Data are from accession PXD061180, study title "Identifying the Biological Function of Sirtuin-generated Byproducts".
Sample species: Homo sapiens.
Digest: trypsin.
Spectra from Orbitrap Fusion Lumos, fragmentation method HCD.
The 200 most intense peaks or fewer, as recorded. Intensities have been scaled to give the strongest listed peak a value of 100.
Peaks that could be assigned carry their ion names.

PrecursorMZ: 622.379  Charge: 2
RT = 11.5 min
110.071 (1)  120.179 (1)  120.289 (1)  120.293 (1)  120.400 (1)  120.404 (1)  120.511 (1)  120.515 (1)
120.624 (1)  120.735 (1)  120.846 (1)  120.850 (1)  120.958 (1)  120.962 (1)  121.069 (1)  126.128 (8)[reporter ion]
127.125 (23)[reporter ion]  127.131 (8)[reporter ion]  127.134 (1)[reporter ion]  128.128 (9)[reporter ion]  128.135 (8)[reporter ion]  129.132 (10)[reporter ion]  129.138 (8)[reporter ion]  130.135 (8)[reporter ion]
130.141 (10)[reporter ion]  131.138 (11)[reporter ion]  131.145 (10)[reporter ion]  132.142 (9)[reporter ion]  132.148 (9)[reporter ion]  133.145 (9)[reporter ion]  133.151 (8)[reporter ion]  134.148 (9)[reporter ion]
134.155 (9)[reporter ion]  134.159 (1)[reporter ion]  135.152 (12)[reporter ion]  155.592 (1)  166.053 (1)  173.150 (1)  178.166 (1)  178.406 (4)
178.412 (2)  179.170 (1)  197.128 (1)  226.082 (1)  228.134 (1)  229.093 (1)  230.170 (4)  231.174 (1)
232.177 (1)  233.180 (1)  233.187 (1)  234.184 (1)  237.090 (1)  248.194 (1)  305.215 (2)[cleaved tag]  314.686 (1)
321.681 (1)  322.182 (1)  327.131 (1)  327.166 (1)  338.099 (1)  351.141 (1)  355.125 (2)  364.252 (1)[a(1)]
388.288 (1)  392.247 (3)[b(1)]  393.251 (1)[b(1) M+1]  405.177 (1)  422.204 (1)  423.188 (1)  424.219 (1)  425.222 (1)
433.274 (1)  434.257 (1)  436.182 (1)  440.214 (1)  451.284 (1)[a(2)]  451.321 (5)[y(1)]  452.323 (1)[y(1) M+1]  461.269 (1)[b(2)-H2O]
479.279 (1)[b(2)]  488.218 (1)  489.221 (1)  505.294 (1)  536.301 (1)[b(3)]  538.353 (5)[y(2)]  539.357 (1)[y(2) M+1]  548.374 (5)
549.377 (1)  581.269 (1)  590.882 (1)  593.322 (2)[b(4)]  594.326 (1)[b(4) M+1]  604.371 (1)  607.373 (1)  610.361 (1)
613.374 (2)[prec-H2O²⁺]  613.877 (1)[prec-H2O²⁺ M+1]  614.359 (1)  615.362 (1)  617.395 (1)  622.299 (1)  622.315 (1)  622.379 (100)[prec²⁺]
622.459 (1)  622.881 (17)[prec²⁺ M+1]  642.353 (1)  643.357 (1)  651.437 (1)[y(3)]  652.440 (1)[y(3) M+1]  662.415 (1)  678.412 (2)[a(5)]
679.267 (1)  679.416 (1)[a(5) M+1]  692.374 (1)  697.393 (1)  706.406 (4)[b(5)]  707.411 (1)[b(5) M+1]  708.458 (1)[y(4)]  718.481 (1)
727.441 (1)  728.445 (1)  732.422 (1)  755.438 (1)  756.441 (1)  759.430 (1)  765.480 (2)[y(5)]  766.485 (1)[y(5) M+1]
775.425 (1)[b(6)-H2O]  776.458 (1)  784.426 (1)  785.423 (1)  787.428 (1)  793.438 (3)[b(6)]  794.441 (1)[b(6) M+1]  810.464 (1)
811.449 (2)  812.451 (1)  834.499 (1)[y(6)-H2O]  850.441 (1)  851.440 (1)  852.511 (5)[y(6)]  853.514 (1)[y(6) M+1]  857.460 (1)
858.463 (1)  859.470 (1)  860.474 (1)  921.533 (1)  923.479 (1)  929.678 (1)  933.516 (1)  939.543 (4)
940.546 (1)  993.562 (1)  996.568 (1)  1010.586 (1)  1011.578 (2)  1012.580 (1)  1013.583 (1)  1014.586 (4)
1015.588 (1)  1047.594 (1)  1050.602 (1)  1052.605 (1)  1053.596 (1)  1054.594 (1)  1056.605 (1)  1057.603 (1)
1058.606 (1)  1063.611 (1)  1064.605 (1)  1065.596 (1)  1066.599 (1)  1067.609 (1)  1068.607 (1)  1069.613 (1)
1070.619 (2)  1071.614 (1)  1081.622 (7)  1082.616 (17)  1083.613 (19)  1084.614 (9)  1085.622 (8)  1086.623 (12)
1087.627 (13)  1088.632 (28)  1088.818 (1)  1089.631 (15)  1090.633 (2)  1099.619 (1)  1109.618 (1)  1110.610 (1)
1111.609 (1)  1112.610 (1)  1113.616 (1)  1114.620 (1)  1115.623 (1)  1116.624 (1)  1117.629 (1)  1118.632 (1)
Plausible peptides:
#1 (tmtpro)-SSGGLSK(tmtpro)	0.99
Theoretical neutral mass: 1242.7429 Da
Intensity explained: 62%
Bond coverage: 6 of 6
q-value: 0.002
Protein match: Stress-70 protein, mitochondrial (HSPA9, P38646)
Protein positions: 549-555
Protein's organism: Homo sapiens
Observed mass: 1242.743 Da